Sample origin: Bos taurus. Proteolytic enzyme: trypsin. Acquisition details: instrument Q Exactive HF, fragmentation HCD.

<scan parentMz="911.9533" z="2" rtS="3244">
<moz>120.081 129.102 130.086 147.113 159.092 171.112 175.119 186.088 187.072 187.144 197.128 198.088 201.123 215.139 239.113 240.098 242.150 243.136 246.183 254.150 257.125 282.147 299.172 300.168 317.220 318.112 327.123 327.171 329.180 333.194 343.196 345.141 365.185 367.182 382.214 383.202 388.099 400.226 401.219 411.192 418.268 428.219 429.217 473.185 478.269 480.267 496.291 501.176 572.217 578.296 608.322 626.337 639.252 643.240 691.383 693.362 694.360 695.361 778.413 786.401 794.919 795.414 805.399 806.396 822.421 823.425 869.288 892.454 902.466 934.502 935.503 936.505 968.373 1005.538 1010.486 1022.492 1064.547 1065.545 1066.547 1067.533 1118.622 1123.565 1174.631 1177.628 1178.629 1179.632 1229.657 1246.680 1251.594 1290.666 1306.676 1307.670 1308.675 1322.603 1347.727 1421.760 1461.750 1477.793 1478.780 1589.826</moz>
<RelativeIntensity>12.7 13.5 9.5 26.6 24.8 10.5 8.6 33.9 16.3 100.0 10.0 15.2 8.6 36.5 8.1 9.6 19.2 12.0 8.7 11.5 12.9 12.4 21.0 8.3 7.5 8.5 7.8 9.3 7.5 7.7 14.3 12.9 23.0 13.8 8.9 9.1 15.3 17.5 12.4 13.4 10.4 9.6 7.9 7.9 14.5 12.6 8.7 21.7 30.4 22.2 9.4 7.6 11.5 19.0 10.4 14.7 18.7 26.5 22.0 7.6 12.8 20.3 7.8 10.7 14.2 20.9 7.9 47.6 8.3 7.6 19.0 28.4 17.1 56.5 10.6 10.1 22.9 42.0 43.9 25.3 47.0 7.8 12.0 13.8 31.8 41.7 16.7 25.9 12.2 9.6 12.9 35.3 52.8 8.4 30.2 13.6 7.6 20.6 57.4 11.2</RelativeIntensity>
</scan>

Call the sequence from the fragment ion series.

Precursor at m/z 911.9533 and 2+, hence neutral mass 1821.892 Da.

y ladder (C-terminus first), start = water + proton (19.018):
y1 147.113: +128.095 = K
y2 246.183: +99.070 = V
y3 317.220: +71.037 = A
y4 418.268: +101.048 = T
y5 578.296: +160.028 = C(+57.02)
y6 691.383: +113.087 = L/I
y7 778.413: +87.030 = S
y8 892.454: +114.041 = N
y9 1005.538: +113.084 = L/I
y10 1118.622: +113.084 = L/I
y11 1246.680: +128.058 = Q
y12 1347.727: +101.047 = T
y13 1478.780: +131.053 = M
Difference between MH+ and the last y ion: 344.12 = a gap of unknown composition

So far the sequence reads [344.12]MTQLLNSLC[+57.0215]TAVK, with masses in place of the unread parts. Mass does not tell L from I, so L stands for either.

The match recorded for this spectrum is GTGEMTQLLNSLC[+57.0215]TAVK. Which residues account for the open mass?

GTGE weighs 344.133, for the gap of 344.12.
Calculated mass 1821.896 Da; observed 1821.892 Da.

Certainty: almost certain, 99%
Annotation: y13 1478.780; y9 1005.538; y8 892.454; y10 1118.622; y12 1347.727; y1 147.113; y11 1246.680; y5 578.296; y7 778.413; y14-H2O++ 795.414; y11-NH3 1229.657; b3-H2O 198.088; internal TQL 343.196; y1-H2O 129.102; b4 345.141; y14-H2O 1589.826; y6 691.383; y4 418.268; y1-NH3 130.086; y2 246.183; internal GEM 318.112; y13-NH3 1461.750; y3 317.220